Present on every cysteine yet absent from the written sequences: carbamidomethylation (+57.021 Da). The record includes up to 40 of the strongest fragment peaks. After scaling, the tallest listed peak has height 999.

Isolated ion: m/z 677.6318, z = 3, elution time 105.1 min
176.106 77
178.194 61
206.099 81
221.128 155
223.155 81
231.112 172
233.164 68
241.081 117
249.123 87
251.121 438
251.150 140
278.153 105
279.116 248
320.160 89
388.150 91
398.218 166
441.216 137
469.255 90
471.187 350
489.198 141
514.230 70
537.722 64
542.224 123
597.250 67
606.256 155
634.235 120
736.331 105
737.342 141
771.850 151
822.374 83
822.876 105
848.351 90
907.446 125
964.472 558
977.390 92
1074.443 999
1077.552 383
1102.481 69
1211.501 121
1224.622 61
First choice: [-18.0106]-EEFTAFLHPEEYDYMK
Conf.: favoured, 75%
Other possibilities: none of these, outside chance, 25%
Peak assignments:
1074.443 y8
471.187 b4-H2O
231.112 internal FT-H2O
398.218 internal FLH
606.256 y9++
221.128 internal FT-CO
771.850 y12++
489.198 b4
251.150 internal LH
441.216 y3
542.224 b5-H2O
1211.501 y9
634.235 internal PEEYD
241.081 b2
278.153 y2
736.331 y11++
822.876 y13++ 13C
977.390 y7
388.150 b3
848.351 y6
469.255 internal AFLH
320.160 internal FTA
249.123 internal FT
822.374 y13++
223.155 internal LH-CO
597.250 y9-H2O++
537.722 y8++

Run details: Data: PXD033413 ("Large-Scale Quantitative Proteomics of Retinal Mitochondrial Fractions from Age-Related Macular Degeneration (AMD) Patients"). Species sampled: Homo sapiens. Recorded for this sample: material: retinal pigment epithelium, organelle-enriched fraction; clinical group: no AMD (Minnesota Grading System stage 1). Proteolysis: trypsin. Source instrument: Orbitrap Fusion Lumos.